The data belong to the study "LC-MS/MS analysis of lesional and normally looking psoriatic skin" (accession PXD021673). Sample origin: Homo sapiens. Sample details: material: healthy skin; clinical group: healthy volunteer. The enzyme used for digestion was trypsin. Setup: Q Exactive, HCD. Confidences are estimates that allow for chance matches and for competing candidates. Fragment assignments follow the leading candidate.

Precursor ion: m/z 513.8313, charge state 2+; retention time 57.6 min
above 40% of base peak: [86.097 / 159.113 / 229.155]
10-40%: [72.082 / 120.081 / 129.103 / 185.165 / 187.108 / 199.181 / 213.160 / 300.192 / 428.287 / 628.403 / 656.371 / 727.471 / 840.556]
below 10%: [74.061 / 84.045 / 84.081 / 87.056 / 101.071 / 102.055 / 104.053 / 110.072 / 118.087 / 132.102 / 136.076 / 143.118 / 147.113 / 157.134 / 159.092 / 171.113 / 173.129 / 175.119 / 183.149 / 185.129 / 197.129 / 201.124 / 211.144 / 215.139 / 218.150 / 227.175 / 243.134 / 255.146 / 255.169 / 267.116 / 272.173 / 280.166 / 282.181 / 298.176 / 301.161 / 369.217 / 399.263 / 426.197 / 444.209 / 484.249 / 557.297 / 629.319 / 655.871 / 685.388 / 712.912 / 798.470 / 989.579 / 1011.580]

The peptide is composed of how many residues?
It contains 10 residues.

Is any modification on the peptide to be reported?
No, nothing to report.

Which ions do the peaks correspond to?
147.11: y1
218.15: y2
428.29: y4
628.40: y6
727.47: y7
840.56: y8
187.11: b2
300.19: b3
399.26: b4
129.10: y1-H2O
201.12: y2-NH3
282.18: b3-H2O
159.11: a2
157.13: int(LA-CO)
183.15: int(PL-CO)
185.13: int(LA)
185.17: int(VL-CO)
211.14: int(PL)
213.16: int(VL)
280.17: int(LSP-H2O)
298.18: int(LSP)
369.22: int(SPLA)
72.08: immonium V
84.08: immonium K-NH3
86.10: immonium L/I

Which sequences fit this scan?
* SVLVLSPLAK | 99%

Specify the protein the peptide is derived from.
Liver carboxylesterase 1 (CES1, P23141), residues 228 to 237 (other genes whose proteins hold it: 1).